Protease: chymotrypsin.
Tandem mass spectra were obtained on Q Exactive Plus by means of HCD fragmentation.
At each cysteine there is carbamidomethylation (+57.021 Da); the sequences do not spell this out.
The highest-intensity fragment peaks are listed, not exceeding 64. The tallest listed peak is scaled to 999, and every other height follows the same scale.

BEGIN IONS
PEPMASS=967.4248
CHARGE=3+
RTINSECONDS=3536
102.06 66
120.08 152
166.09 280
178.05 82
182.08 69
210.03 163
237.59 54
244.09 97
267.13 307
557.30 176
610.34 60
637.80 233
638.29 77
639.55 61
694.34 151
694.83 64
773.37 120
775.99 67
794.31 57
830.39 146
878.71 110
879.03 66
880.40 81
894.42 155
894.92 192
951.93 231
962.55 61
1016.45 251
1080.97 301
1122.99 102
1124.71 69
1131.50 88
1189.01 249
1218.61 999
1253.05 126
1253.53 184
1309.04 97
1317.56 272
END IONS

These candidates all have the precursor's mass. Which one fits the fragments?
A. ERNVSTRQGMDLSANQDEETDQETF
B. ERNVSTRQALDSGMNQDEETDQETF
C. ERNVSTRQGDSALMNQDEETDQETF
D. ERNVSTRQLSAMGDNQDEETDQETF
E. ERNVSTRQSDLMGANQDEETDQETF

(A)
Matched b and y fragment ions: 14 for A, 12 for B, 12 for C, 12 for D and 12 for E.

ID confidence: secure
Peak assignments: 102.06 (a1); 120.08 (F immonium); 166.09 (y1); 244.09 (internal QD); 267.13 (y2); 637.80 (b11++); 694.34 (b12++); 773.37 (b14++); 830.39 (b15++); 894.42 (b16++); 894.92 (b16++ 13C); 951.93 (b17++); 1016.45 (b18++); 1080.97 (b19++); 1122.99 (b20-NH3++); 1131.50 (b20++); 1189.01 (b21++); 1253.05 (b22++); 1309.04 (b23-NH3++); 1317.56 (b23++)